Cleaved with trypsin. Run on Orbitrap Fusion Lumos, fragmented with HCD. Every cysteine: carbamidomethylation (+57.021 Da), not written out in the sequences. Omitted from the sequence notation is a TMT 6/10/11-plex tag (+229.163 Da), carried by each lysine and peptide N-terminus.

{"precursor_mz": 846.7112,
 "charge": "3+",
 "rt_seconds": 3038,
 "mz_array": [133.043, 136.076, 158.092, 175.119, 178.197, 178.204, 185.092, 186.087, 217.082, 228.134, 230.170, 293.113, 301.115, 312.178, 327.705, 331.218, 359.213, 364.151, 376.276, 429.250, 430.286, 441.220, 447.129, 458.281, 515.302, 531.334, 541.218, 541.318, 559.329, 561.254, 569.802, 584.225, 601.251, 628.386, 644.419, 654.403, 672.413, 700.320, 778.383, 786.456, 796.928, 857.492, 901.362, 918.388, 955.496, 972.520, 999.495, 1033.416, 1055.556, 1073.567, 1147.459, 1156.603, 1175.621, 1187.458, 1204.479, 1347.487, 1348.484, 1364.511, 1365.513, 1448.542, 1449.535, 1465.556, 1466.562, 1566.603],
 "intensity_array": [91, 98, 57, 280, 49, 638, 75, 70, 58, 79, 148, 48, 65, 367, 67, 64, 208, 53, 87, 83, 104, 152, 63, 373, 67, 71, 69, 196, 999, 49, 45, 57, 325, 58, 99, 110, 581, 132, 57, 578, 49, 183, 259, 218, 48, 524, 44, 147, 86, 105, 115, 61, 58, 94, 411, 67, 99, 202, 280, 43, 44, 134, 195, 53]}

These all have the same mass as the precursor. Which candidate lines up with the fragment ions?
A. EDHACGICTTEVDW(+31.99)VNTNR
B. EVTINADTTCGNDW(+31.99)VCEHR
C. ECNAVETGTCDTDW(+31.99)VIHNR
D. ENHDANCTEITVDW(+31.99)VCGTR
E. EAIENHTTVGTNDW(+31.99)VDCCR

Which one? B, EVTINADTTCGNDW(+31.99)VCEHR. In terms of matched b and y ions, the counts are 2 for A, 20 for B, 2 for C, 2 for D and 2 for E.

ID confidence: probable, 90%
Fragment matches: 133.04: C(cam) immonium; 158.09: y1-NH3; 175.12: y1; 186.09: internal NA; 217.08: internal DT; 228.13: internal IN; 230.17: tag ion; 301.12: internal NAD; 312.18: y2; 331.22: a1; 359.21: b1; 430.29: a2; 441.22: y3; 447.13: internal CGND; 458.28: b2; 531.33: a3; 541.32: b3-H2O; 559.33: b3; 584.23: y4-NH3; 601.25: y4; 644.42: a4; 654.40: b4-H2O; 672.41: b4; 700.32: y5; 786.46: b5; 857.49: b6; 901.36: y6-NH3; 918.39: y6; 955.50: b7-NH3; 972.52: b7; 1033.42: y7; 1055.56: b8-H2O; 1073.57: b8; 1147.46: y8; 1156.60: b9-H2O; 1187.46: y9-NH3; 1204.48: y9; 1347.49: y10-NH3; 1348.48: y10-NH3 13C; 1364.51: y10; 1365.51: y10 13C; 1448.54: y11-NH3; 1449.54: y11-NH3 13C; 1465.56: y11; 1466.56: y11 13C; 1566.60: y12